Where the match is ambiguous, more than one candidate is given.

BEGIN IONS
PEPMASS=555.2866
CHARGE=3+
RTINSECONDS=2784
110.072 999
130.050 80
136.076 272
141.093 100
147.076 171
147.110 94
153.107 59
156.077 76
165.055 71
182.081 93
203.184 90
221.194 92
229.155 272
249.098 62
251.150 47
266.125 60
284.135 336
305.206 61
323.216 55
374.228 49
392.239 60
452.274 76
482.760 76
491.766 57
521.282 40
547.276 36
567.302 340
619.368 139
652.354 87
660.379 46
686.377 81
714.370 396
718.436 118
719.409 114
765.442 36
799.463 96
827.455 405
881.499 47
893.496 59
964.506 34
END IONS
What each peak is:
* 110.072 = imm H
* 827.455 = y8-17
* 136.076 = imm Y
* 660.379 = y6
Hits:
#1 THDFGYVALDITGVR: 60%
Precursor neutral mass: 1662.838 Da

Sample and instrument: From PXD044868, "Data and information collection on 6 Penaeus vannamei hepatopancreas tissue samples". Species of origin: Penaeus vannamei. Sample details: material: hepatopancreas; treatment: white spot syndrome virus infection; time: 12 h post infection. The digest was prepared with trypsin. Spectrometer: Q Exactive HF.